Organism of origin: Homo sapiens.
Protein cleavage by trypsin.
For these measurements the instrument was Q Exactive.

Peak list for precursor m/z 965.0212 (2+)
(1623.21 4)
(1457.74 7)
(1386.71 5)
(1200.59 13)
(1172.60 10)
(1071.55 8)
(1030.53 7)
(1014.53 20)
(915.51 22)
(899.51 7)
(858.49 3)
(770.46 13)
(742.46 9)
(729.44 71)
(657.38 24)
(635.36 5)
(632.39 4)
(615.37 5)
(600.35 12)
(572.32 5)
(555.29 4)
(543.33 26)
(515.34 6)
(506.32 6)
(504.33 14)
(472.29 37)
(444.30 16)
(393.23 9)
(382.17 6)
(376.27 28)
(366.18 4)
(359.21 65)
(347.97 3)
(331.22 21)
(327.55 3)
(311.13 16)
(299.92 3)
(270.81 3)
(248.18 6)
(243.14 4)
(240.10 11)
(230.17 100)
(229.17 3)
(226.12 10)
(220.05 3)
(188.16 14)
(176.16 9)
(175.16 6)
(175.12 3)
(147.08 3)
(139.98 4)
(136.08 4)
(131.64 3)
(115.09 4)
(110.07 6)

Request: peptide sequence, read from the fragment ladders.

A precursor at m/z 965.0212 with charge 2+ means a neutral mass of 1928.028 Da.

In the y series, reading runs from the C-terminus and begins at water plus a proton (19.018):
y1 376.27: +357.25 = K(+229.16)
y2 504.33: +128.06 = Q
y3 632.39: +128.06 = Q
y4 729.44: +97.05 = P
y5 858.49: +129.05 = E
y6 915.51: +57.02 = G
y7 1030.53: +115.02 = D
y? 1386.71: +356.18 = a gap (residues unknown)
y? 1457.74: +71.03 = A
Final y -> MH+: 471.30 = a gap consistent with E + L/I, after taking off the terminal +229.16

b series (read from the N-terminus; start 1.007, a proton):
b1 359.21: +358.20 = E with the terminal +229.16
b2 472.29: +113.08 = L/I
b3 543.33: +71.04 = A
b4 600.35: +57.02 = G
b5 657.38: +57.03 = G
b6 770.46: +113.08 = L/I
b7 899.51: +129.05 = E
b8 1014.53: +115.02 = D
b9 1071.55: +57.02 = G
b10 1200.59: +129.04 = E

We match the spectrum to (+229.16)-ELAGGLEDGEPQQK(+229.16), calculated mass 1928.026 Da. Telling L from I takes more than these masses.

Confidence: 99%
Annotation:
internal PQ	226.12
whole tag	230.17
a1	331.22
b1	359.21
y1	376.27
a2	444.30
b2	472.29
y2	504.33
a3	515.34
b3	543.33
b4	600.35
y3-NH3	615.37
y3	632.39
b5	657.38
y4	729.44
a6	742.46
b6	770.46
y5	858.49
b7	899.51
y6	915.51
b8	1014.53
y7	1030.53
b9	1071.55
a10	1172.60
b10	1200.59
y11	1386.71
y12	1457.74